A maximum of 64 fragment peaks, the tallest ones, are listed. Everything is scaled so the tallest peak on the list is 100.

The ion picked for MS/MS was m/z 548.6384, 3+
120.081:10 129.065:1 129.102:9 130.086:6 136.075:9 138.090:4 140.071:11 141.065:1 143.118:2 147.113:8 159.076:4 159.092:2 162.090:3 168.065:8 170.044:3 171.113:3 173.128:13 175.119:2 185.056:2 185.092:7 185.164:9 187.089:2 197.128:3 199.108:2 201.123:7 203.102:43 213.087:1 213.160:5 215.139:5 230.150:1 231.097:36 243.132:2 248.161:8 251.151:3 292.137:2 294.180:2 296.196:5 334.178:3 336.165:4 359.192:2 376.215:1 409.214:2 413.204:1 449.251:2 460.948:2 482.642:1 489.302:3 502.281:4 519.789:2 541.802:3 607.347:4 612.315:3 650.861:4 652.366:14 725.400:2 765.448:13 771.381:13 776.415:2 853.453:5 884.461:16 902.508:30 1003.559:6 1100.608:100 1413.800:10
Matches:
#1 TELSIPTHIYLQTK 99%
Modifications: none
Elemental formula: C75H122N18O23
Calculated monoisotopic mass: 1642.8930 Da
Precursor mass error: +0.2 ppm
Share of listed intensity explained: 73%
Bond coverage: 12 of 13
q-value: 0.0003
Protein: Thioredoxin-related protein (SAMN05444388_11575, A0A1M5V0N9)
Position in protein: 170-183
Organism: Flavobacterium johnsoniae
Matched peaks:
y1-H2O 129.102
y1-NH3 130.086
imm(Y) 136.075
y1 147.113
int. PT-CO 171.113
int. LS-CO 173.128
int. PT 199.108
int. LS 201.123
a2 203.102
b2-H2O 213.087
int. EL-CO 215.139
y2-H2O 230.150
b2 231.097
int. EL 243.132
y2 248.161
int. HI 251.151
int. PTH 336.165
y3-NH3 359.192
y3 376.215
b4-H2O 413.204
int. IPTH 449.251
y4 489.302
y8^2+ 502.281
y9-H2O^2+ 541.802
y10^2+ 607.347
int. PTHIY 612.315
y11^2+ 650.861
y5 652.366
int. PTHIYL 725.400
y6 765.448
y7 902.508
y8 1003.559
y9 1100.608
y12 1413.800

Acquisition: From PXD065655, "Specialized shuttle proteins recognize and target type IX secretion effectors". In terms of species, the sample is from Flavobacterium johnsoniae. Experimental condition: strain: CJ1827 (streptomycin-resistant derivative of ATCC 17061); material: cell lysate; medium: Casitone Yeast Extract (CYE); extract: anti-GFP co-immunoprecipitation after DSSO cross-linking. The digest was prepared with trypsin. Data acquired on Q Exactive Plus. Fragment m/z values are singly charged equivalents where a charge could be assigned, and as recorded otherwise.